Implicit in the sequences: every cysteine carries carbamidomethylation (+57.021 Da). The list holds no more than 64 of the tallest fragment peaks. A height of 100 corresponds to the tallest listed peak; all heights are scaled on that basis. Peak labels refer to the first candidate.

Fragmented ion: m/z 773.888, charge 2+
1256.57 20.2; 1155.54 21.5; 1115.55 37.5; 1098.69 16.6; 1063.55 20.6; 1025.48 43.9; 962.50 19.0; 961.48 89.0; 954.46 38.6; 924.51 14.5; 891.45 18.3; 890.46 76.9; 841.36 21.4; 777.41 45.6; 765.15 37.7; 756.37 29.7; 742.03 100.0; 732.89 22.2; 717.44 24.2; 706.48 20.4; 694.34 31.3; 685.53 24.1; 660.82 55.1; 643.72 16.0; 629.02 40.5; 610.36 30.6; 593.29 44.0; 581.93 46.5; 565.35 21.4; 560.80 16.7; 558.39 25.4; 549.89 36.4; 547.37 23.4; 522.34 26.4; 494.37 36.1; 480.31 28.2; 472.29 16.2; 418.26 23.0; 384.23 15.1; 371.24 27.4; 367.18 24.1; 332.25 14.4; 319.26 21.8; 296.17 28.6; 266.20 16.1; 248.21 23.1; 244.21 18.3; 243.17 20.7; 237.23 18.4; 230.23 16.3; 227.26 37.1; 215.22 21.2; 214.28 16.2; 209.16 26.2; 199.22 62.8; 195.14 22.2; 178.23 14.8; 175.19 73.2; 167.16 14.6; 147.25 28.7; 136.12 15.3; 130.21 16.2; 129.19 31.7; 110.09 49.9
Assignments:
ion	m/z
imm H	110.09
y1	175.19
a2	199.22
b2-H2O	209.16
b2	227.26
b4-H2O	367.18
y3	418.26
a5	494.37
b5	522.34
y4	547.37
a6 or b10 2+	565.35
y9 2+	581.93
b6	593.29
y10 2+	610.36
y11 2+	660.82
y5	694.34
b7	706.48
y12 2+	717.44
precursor-H2O 2+	765.15
y6	841.36
y7	954.46
y8	1025.48
Proposed peptide: ILTGHALM[Oxidation]FEQDR
Confidence: confident
Elemental formula: C67H107N19O21S | Intensity explained: 41% | Observed mass: 1545.761 Da | Stretches of unproven order: Q11-D12

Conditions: Sample details: organism: Salmonella enterica serovar Typhimurium; material: cells; medium: M9CA medium with glucose. The protease here was trypsin. The measurements were made on Orbitrap Fusion Lumos. Fragment m/z values are accurate only to about 0.5.